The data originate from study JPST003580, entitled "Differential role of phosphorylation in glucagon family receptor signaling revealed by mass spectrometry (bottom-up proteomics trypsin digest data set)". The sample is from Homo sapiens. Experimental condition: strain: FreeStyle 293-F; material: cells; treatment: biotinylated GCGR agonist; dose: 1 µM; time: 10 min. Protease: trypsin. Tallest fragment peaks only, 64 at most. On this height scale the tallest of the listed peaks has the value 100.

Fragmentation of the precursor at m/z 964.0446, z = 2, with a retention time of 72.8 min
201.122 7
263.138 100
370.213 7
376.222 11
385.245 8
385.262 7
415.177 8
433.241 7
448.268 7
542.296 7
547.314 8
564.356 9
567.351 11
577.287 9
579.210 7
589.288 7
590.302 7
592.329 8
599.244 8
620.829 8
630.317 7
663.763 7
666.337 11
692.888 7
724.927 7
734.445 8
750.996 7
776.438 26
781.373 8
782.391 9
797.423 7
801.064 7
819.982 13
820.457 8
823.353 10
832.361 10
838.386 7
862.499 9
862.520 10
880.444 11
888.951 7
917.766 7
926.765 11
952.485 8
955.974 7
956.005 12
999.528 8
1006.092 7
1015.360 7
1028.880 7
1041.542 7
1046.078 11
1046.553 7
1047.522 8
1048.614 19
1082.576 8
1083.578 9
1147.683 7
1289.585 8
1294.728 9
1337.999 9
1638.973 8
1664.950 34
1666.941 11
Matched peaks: y2 +PF 263.138; y3 +L 376.222; y4 +G 433.241; b5 567.351; b10 1082.576; b12 +VI 1294.728; b15^2 +SLG 776.438; b16 +L 1664.950; b10 13C 1083.578
Rank 1: KLPIDVTEGEVISLGLPF (confidence 90%)
Monoisotopic mass: 1926.0714 Da
Mass error: +1.7 ppm
Bonds covered: 6 of 17
Protein's organism: Homo sapiens
Termini: one end was not made by the enzyme